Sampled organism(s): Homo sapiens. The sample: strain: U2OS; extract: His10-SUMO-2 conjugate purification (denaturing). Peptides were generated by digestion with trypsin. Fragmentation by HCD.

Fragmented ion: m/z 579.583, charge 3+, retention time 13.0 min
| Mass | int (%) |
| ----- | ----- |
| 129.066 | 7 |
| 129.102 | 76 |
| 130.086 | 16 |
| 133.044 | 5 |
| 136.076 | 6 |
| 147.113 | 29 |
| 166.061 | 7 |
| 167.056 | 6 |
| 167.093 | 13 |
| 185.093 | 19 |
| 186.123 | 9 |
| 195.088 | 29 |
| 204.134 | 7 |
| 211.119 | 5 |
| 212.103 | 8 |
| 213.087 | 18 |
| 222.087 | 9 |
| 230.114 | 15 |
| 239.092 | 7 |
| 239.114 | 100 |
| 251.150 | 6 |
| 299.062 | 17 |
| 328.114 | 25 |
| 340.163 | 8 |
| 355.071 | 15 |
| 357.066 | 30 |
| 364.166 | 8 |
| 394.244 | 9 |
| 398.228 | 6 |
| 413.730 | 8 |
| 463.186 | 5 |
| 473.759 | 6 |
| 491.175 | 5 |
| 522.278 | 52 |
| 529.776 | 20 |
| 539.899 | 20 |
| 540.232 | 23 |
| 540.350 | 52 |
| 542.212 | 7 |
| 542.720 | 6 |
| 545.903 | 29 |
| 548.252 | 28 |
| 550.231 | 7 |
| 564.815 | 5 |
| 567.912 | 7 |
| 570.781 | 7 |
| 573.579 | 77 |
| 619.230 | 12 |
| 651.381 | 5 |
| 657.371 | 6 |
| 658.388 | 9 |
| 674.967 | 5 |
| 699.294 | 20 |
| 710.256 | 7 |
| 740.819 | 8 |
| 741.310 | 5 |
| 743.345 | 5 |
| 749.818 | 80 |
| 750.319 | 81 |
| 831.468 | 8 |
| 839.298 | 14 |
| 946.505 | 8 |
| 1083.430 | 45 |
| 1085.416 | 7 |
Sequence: THTGEKPFEC(+57.02)GEC(+57.02)GK 99%
Elemental formula: C71H109N21O26S2
Monoisotopic mass: 1735.7294 Da
Explained intensity: 54%
Protein: Zinc finger protein 16 (ZNF16, P17020)
Location: 370-384
Taxon: Homo sapiens
Residues the ladder does not order: G4-K6, P7-F8, G11-E12
Labelled peaks: 147.113 = y1; 204.134 = y2; 364.166 = y3; 550.231 = y5; 710.256 = y6; 839.298 = y7; 1083.430 = y9; 542.212 = y9^2+; 699.294 = y12^2+; 749.818 = y13^2+; 545.903 = y14^3+; 239.114 = b2; 340.163 = b3; 129.102 = y1-18; 130.086 = y1-17; 186.123 = y2-18; 740.819 = y13-18^2+; 741.310 = y13-17^2+; 211.119 = a2; 573.579 = precursor-18^3+; 133.044 = immonium C(cam); 750.319 = y13^2+ M+1